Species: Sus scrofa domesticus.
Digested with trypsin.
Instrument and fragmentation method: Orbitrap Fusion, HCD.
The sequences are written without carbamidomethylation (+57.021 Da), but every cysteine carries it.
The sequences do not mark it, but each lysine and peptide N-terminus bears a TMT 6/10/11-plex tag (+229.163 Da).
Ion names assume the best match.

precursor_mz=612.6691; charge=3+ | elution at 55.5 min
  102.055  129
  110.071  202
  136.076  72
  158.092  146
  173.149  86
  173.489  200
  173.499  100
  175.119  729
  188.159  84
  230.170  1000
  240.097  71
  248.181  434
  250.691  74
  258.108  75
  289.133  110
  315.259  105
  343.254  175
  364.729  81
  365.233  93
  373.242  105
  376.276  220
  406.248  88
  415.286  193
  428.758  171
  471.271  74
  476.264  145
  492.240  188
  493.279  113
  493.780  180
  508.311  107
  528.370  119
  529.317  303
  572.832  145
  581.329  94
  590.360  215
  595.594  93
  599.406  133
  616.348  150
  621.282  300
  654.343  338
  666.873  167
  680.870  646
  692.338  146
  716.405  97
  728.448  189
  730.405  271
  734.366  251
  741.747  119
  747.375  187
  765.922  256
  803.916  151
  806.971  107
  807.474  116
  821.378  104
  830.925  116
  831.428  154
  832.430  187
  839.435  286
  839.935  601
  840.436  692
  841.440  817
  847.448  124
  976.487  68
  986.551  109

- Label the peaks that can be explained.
  230.17: cleaved tag | 175.12: y1 | 680.87: b8^2+ | 654.34: y9^2+ | 529.32: b3 | 730.41: b9^2+ | 765.92: b10^2+ | 747.38: y11^2+ | 343.25: b1 | 616.35: b7^2+ | 158.09: y1-17 | 692.34: y6 | 572.83: b6^2+ | 476.26: y4 | 102.06: immonium E | 289.13: y2-17 | 508.31: b5^2+ | 315.26: a1 | 821.38: y7

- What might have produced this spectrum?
  LADKEESEVAMR
Confidence: firm
Also possible: nothing close

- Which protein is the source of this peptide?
  Protein-glutamine gamma-glutamyltransferase 2 (TGM2, A0A0B8RZZ6), residues 465 to 476.

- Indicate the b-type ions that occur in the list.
  b1, b3, b5, b6, b7, b8, b9 and b10.

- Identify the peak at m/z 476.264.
  What appears at m/z 476.264 is y4, namely the last 4 residues (VAMR), charge 1+.